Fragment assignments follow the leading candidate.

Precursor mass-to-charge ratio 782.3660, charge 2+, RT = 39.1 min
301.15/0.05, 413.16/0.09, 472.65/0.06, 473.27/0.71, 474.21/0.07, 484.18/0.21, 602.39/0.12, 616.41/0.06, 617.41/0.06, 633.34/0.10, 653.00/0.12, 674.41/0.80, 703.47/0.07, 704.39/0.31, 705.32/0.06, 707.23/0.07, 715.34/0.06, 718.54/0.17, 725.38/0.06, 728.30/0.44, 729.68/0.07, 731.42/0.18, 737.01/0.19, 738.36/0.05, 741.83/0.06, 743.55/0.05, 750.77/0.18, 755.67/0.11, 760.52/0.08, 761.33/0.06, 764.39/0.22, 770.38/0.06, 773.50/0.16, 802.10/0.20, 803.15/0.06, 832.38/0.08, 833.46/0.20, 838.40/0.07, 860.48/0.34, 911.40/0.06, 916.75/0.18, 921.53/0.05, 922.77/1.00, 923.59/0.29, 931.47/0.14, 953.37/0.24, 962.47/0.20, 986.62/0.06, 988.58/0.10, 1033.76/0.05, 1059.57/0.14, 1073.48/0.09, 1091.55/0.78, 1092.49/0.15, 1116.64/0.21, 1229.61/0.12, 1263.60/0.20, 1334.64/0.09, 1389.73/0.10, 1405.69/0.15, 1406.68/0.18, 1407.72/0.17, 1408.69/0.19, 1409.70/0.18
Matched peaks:
ion	m/z
y6	633.34
y7	704.39
y8	833.46
y9	962.47
y10	1091.55
y12	1263.60
b1	301.15
b3	473.27
b4	602.39
b5	731.42
b6	860.48
b7	931.47
b8	988.58
b9	1059.57
b10	1116.64
b11	1229.61
b12	1389.73
y6-NH3	616.41
y10-H2O	1073.48
a5	703.47
a6	832.38
parent-H2O++	773.50
b3 M+1	474.21
y7 M+1	705.32
y10 M+1	1092.49
Peptide matches:
1. [+229.1629]-AGDEEEAGAGLC[+57.0215]R, probability 0.99
Modified residues: a TMT 6/10/11-plex tag on the N-terminus and carbamidomethylation on C12
Precursor error: -1.5 ppm
Share of listed intensity explained: 42%
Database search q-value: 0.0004
Protein match: ATP-sensitive inward rectifier potassium channel 14 (Kcnj14, Q8JZN3)
Position in protein: 21-33
Protein's organism: Mus musculus
Residues the ladder does not order: G2-D3

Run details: Sample: Mus musculus. Proteins were subjected to digestion with trypsin. Instrument and fragmentation method: Orbitrap Fusion Lumos, CID. Fragment tolerance: 0.5 m/z.